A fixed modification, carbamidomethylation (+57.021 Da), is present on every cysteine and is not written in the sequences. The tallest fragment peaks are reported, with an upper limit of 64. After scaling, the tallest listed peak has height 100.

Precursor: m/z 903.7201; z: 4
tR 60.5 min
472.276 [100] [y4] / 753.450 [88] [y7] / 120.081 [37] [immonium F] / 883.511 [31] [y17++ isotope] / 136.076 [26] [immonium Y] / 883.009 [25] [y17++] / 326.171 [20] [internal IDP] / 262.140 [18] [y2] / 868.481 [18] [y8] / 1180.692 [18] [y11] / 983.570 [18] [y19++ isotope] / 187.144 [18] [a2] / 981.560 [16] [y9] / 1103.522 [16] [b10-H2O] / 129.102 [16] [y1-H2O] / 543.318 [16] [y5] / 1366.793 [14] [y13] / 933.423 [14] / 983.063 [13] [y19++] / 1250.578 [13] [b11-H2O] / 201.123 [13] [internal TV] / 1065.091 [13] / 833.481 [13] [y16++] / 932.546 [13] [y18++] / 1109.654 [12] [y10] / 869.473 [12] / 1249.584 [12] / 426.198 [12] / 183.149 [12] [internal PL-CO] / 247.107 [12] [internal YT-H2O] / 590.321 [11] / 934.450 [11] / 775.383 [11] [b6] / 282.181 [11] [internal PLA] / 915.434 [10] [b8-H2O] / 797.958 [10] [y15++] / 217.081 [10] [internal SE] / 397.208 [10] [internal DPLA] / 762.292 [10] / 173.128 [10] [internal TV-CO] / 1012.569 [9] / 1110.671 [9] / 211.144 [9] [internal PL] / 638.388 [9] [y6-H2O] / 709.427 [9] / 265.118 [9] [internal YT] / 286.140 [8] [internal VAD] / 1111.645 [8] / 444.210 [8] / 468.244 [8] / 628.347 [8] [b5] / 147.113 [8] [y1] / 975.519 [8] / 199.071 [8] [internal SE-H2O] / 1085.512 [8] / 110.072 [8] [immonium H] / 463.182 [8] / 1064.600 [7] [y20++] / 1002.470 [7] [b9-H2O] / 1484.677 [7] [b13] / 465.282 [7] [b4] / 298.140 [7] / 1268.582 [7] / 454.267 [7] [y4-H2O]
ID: TILHYM[Oxidation]GTSTFSEYTVVADISVAKIDPLAPLDK (almost certain, 99%)
Chemical formula: C164H259N37O52S
Theoretical neutral mass: 3610.8481 Da
Mass error: +0.9 ppm
Cleavages seen: 19 of 32
Organism: Homo sapiens
Residues the ladder does not order: T1-H4, G7-E13, D19-I20, S21-V22, P27-L28, P30-L31

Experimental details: Material from Homo sapiens was analysed. The proteins had been digested by trypsin. Peptides were fragmented with HCD.